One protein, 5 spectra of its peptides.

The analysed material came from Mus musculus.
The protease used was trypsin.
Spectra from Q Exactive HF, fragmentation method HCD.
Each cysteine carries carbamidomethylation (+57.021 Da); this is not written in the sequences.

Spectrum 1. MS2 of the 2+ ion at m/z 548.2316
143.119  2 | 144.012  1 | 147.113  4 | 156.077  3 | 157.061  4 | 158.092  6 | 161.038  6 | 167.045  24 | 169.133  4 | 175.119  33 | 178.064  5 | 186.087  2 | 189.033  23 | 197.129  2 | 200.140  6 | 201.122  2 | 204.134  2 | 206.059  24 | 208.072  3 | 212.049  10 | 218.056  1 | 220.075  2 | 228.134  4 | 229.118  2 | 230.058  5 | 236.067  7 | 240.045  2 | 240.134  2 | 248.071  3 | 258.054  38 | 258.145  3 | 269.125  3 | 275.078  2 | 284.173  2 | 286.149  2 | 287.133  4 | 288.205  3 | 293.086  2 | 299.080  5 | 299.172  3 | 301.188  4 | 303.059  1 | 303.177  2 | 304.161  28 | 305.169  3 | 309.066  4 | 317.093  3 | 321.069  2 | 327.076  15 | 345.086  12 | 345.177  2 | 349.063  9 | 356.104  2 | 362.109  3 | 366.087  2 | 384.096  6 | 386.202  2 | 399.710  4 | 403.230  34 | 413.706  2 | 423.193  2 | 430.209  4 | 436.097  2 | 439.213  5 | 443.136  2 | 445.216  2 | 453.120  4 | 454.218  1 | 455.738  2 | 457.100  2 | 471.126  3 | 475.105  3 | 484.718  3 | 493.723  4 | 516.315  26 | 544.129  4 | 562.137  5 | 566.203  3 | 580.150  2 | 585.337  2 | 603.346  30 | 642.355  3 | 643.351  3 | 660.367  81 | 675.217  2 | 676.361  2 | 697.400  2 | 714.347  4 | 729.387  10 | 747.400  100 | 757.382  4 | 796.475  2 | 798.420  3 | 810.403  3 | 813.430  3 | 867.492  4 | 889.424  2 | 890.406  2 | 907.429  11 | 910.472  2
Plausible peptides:
- (fo)-CCSGSLVER [highly likely]
Labelled peaks: y1 (175.119); y2 (304.161); y3 (403.230); y4 (516.315); y5 (603.346); y6 (660.367); y7 (747.400); y8 (907.429); y8++ (454.218); b1 (189.033); b2 (349.063); b3 (436.097); b5 (580.150); y1-NH3 (158.092); y2-H2O (286.149); y2-NH3 (287.133); y3-NH3 (386.202); y5-H2O (585.337); y6-H2O (642.355); y7-H2O (729.387); y8-H2O (889.424); y8-NH3 (890.406); y8-H2O++ (445.216); b4-H2O (475.105); b5-H2O (562.137); b6-H2O (675.217); a1 (161.038); a2 (321.069); internal SL (201.122); internal CS-CO (220.075); internal VE (229.118); internal CS-H2O (230.058); internal GSL-H2O (240.134); internal CS (248.071); internal GSL (258.145); internal SGSL (345.177)

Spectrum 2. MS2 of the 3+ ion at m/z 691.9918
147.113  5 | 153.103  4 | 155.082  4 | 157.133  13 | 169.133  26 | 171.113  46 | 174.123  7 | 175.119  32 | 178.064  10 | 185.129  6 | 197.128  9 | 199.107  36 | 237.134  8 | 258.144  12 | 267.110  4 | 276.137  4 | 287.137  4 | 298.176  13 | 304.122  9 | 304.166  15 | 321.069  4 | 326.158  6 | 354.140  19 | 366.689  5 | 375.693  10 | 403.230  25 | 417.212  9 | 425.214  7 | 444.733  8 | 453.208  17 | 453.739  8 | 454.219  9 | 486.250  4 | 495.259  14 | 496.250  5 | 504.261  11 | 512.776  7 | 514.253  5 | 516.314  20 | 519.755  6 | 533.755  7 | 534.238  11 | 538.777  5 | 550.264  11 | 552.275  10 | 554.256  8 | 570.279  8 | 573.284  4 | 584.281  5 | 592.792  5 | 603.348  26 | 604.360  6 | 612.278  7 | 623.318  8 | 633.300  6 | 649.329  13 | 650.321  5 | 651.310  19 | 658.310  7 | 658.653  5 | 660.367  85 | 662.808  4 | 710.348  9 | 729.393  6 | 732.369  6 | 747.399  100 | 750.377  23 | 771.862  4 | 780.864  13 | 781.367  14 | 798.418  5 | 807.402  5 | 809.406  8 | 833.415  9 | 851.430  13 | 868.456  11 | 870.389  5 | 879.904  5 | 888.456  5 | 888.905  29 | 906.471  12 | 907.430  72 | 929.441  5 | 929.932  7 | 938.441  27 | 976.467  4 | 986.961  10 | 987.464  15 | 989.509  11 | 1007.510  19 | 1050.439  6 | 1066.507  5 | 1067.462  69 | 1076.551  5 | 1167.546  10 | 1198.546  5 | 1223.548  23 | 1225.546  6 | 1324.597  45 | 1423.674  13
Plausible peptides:
- TPVSEHVTK(fo)CCSGSLVER [highly likely]
Labelled peaks: y1 (175.119); y3 (403.230); y4 (516.314); y5 (603.348); y6 (660.367); y7 (747.399); y8 (907.430); y8++ (454.219); y9 (1067.462); y9++ (534.238); y10 (1223.548); y10++ (612.278); y11 (1324.597); y11++ (662.808); y12 (1423.674); y13++ (780.864); y15++ (888.905); y16++ (938.441); y17++ (986.961); y17+++ (658.310); b2 (199.107); b3 (298.176); b5 (514.253); b6 (651.310); b6++ (326.158); b7 (750.377); b7++ (375.693); b8 (851.430); b9 (1007.510); b9++ (504.261); b10 (1167.546); b10++ (584.281); y2-NH3 (287.137); y7-H2O (729.393); y9-NH3 (1050.439); y13-H2O++ (771.862); y15-H2O++ (879.904); y16-H2O++ (929.441); y16-NH3++ (929.932); b6-H2O (633.300); b7-H2O (732.369); b7-H2O++ (366.689); b8-H2O (833.415); b8-H2O++ (417.212); b9-H2O (989.509); b9-H2O++ (495.259); a2 (171.113); a6 (623.318); internal PV-CO (169.133); internal PV (197.128); internal HV (237.134); internal TK(fo) (258.144); internal EH (267.110); internal CC (321.069); internal SEH (354.140); internal VSEH (453.208); internal PVSEH (550.264); internal PVSEHV (649.329); y13++ iso1 (781.367); y17++ iso1 (987.464)

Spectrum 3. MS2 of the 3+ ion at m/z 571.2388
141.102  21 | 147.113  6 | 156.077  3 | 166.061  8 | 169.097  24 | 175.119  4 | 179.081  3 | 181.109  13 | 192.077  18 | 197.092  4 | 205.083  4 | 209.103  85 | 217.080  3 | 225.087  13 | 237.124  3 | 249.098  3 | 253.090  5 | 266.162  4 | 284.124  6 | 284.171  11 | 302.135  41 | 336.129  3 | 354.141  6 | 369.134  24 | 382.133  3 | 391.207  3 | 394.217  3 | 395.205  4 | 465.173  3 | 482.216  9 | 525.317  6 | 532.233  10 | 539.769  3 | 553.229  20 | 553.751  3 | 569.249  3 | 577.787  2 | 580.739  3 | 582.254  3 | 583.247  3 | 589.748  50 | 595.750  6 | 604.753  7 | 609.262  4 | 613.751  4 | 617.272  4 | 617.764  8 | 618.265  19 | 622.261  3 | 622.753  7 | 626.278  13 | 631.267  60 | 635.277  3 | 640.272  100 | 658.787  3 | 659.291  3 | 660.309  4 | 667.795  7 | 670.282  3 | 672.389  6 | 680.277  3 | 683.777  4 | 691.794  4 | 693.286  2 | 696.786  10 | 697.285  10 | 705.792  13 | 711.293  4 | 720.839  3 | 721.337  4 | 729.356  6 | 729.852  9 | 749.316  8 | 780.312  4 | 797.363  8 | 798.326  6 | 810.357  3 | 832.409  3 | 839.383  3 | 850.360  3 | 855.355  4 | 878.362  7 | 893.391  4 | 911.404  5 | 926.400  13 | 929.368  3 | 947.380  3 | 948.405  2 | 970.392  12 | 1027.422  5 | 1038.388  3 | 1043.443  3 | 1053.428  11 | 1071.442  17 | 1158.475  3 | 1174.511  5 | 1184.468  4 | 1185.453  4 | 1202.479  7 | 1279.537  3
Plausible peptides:
- AHCLSEVEHDTMPAD [almost certain]
Labelled peaks: y2 (205.083); y3 (302.135); b2 (209.103); b3 (369.134); b4 (482.216); b5 (569.249); b7 (797.363); b8 (926.400); b9++ (532.233); b10++ (589.748); b11 (1279.537); b11++ (640.272); b12++ (705.792); y3-H2O (284.124); b6-H2O (680.277); b10-H2O++ (580.739); b11-H2O++ (631.267); b12-H2O++ (696.786); a2 (181.109); internal PA-CO (141.102); internal PA (169.097); internal SE (217.080); internal HDT-H2O (336.129); internal HDT (354.141); internal EHD (382.133); b12-H2O++ iso1 (697.285)

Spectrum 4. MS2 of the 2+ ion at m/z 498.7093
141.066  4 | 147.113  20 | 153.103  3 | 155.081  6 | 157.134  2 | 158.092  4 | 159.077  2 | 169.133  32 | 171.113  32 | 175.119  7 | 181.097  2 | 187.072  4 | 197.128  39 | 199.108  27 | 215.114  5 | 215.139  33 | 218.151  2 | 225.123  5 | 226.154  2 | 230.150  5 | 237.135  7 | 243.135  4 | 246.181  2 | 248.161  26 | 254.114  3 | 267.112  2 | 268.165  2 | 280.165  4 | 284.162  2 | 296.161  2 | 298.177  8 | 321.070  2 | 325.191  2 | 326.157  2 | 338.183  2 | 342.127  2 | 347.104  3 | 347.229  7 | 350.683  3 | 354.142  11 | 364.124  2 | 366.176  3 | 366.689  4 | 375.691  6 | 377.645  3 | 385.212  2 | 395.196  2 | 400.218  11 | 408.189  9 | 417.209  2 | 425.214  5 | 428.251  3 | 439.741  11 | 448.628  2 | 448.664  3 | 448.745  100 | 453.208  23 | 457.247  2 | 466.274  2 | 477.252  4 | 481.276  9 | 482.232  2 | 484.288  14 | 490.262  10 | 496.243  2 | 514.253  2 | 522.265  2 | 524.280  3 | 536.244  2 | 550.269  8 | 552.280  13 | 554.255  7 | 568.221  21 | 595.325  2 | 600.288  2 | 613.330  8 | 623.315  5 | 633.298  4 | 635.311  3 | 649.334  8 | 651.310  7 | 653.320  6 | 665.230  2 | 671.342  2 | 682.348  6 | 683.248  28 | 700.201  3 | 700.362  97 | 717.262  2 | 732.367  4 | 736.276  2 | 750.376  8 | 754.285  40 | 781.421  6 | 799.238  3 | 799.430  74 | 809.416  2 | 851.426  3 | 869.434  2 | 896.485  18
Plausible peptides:
- ELADCCTK [almost certain]
Labelled peaks: y1 (147.113); y2 (248.161); y3 (408.189); y4 (568.221); y5 (683.248); y5++ (342.127); y6 (754.285); y6++ (377.645); b2 (243.135); y2-H2O (230.150); y5-H2O (665.230); y6-H2O (736.276); b2-H2O (225.123); b3-H2O (296.161); a2 (215.139); internal ADC (347.104)

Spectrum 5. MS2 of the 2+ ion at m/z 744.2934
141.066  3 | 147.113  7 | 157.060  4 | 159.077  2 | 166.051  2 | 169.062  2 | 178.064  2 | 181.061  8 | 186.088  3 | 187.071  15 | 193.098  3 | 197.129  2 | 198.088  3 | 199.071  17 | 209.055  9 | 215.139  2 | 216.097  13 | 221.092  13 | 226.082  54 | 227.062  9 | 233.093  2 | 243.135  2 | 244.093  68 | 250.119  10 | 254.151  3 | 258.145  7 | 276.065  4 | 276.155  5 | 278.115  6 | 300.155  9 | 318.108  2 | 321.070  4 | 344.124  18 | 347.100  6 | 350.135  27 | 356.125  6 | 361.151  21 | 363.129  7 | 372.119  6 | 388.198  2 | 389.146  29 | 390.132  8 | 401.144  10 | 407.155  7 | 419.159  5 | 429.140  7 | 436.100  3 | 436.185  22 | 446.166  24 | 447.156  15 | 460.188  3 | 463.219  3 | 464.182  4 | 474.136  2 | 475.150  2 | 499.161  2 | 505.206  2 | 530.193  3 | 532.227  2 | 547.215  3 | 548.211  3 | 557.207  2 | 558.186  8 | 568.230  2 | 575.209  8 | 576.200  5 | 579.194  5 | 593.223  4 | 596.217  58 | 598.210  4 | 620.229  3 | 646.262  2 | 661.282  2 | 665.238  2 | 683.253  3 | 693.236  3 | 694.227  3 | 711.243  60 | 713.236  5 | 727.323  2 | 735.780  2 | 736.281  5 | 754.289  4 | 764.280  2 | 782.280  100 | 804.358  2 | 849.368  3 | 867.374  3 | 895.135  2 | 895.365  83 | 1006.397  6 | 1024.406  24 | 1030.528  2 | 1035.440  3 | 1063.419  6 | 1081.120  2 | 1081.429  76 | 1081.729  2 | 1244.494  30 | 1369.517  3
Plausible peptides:
- ENYGELADCCT(fo)K [highly likely]
Labelled peaks: y1 (147.113); y2 (276.155); y3 (436.185); y4 (596.217); y5 (711.243); y6 (782.280); y7 (895.365); y8 (1024.406); y9 (1081.429); y10 (1244.494); b2 (244.093); b3 (407.155); b4 (464.182); b5 (593.223); y2-H2O (258.145); y3-NH3 (419.159); y4-NH3 (579.194); y5-H2O (693.236); y8-H2O (1006.397); y9-H2O (1063.419); b2-H2O (226.082); b3-H2O (389.146); b3-NH3 (390.132); b4-H2O (446.166); b4-NH3 (447.156); b5-H2O (575.209); a2 (216.097); precursor-NH3++ (735.780); internal GE-CO (159.077); internal GE-H2O (169.062); internal GE (187.071); internal YG-CO (193.098); internal EL-CO (215.139); internal YG (221.092); internal EL (243.135); internal NY-CO (250.119); internal DC (276.065); internal NY (278.115); internal GEL (300.155); internal CC (321.070); internal ADC (347.100); internal YGE (350.135); internal LADC (460.188); internal YGEL (463.219)

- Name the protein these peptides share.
  Albumin (Alb, P07724).

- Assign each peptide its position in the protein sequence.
  ENYGELADCCTK (106-117), ELADCCTK (110-117), AHCLSEVEHDTMPAD (311-325), TPVSEHVTKCCSGSLVER (491-508), CCSGSLVER (500-508).

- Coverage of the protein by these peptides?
  Residue count: 45 covered of 608 total (7%).